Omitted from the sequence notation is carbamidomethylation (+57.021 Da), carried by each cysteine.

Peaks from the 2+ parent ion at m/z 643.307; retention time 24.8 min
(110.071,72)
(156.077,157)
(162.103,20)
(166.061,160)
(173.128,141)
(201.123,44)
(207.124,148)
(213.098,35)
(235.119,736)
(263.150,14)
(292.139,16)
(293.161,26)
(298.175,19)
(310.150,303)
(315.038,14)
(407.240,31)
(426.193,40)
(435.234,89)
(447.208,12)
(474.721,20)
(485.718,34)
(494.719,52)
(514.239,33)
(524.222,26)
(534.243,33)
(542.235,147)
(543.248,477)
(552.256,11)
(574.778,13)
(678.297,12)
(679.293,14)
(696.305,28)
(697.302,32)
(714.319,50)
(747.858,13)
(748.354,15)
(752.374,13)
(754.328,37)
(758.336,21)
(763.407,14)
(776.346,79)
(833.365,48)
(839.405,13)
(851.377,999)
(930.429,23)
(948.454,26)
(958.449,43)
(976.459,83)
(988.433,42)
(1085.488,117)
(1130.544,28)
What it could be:
- SIPHPGYSHPGH [very high]
Share of listed intensity explained: 87%
What each peak is: y8 at 851.377 | int(PH) at 235.119 | y10²⁺ at 543.248 | y3 at 310.150 | y1 at 156.077 | int(PH-CO) at 207.124 | int(PGYSH) at 542.235 | a2 at 173.128 | y10 at 1085.488 | b4 at 435.234 | b9 at 976.459 | Imm-H at 110.071 | y9²⁺ at 494.719 | y8-H2O at 833.365 | b2 at 201.123 | b9-H2O at 958.449 | y9 at 988.433 | y8²⁺ at 426.193 | y7 at 754.328 | y2 at 213.098 | y9-H2O²⁺ at 485.718 | y5 at 534.243 | y6 at 697.302 | a4 at 407.240 | b11 at 1130.544 | b3 at 298.175 | y3-H2O at 292.139 | y6-H2O at 679.293 | b7 at 752.374 | b8 at 839.405 | y4 at 447.208 | int(PHPGY) at 552.256

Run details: Material from Homo sapiens was analysed. Fragmentation was carried out by HCD.